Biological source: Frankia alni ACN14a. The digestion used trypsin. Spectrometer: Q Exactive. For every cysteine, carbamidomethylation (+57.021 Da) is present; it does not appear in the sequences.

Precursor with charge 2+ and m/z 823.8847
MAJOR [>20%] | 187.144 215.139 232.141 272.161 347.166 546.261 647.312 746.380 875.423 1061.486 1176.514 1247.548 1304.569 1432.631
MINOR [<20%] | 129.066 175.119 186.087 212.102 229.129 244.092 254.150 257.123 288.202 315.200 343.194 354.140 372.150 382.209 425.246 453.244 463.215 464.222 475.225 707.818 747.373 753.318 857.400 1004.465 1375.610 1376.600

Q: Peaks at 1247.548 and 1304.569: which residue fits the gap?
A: Between the peaks lies a gap of 57.021, matching glycine (G), for which the residue mass is 57.021.

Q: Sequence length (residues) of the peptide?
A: Number of residues: 17.

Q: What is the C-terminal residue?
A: R = arginine.

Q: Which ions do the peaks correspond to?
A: y1 = 175.119, y2 = 232.141, y3 = 347.166, y4 = 475.225, y5 = 546.261, y6 = 647.312, y7 = 746.380, y8 = 875.423, y9 = 1004.465, y10 = 1061.486, y11 = 1176.514, y12 = 1247.548, y13 = 1304.569, y14 = 1375.610, y15 = 1432.631, b2 = 215.139, b3 = 272.161, b4 = 343.194, y15-H2O++ = 707.818, b3-H2O = 254.150, b5-H2O = 382.209, b6-H2O = 453.244, a2 = 187.144, a4 = 315.200, GA internal = 129.066, GAG internal = 186.087, QN[Deamidated] internal = 244.092, GAGA internal = 257.123, AQN[Deamidated]G internal = 372.150

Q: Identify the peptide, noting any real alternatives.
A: {"TLGAGADGEEVTAQN[Deamidated]GR": "high"}

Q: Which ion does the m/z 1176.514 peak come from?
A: Peak m/z 1176.514 -> y11: the last 11 residues (DGEEVTAQNGR), charge 1+.

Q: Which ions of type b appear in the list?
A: b2, b3 and b4.

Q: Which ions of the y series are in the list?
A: y1, y2, y3, y4, y5, y6, y7, y8, y9, y10, y11, y12, y13, y14 and y15.

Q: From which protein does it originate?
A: DNA topoisomerase 1 (topA, Q0RBI4), residues 795 to 811.